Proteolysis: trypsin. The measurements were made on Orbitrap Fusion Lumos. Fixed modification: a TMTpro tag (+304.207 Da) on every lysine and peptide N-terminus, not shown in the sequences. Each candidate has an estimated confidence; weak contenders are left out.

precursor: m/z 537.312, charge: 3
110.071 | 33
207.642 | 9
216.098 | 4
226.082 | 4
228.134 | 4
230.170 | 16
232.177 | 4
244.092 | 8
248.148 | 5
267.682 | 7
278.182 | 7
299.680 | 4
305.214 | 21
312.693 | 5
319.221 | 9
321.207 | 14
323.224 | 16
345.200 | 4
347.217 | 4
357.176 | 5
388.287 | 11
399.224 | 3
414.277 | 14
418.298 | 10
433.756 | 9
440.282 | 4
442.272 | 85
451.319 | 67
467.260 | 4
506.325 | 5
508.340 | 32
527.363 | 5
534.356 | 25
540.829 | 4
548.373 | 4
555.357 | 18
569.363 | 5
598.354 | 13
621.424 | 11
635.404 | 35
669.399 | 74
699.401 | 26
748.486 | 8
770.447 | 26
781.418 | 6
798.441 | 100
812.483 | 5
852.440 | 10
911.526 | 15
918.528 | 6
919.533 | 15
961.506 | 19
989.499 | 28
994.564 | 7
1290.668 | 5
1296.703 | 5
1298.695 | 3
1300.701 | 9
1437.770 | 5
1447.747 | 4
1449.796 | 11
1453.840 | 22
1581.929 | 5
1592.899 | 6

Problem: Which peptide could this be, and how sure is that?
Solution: HINELTM[Oxidation]K
P(correct): 99%
Other possibilities: nothing close

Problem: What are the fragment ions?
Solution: 451.319 = y1, 598.354 = y2, 299.680 = y2 2+, 699.401 = y3, 812.483 = y4, 442.272 = b1, 555.357 = b2, 278.182 = b2 2+, 669.399 = b3, 798.441 = b4, 911.526 = b5, 534.356 = y2-CH4SO, 267.682 = y2-CH4SO 2+, 635.404 = y3-CH4SO, 748.486 = y4-CH4SO, 781.418 = b4-NH3, 994.564 = b6-H2O, 414.277 = a1, 527.363 = a2, 770.447 = a4, 216.098 = int(NE-CO), 226.082 = int(NE-H2O), 228.134 = int(IN), 244.092 = int(NE), 357.176 = int(INE), 110.071 = Imm-H, 305.214 = whole tag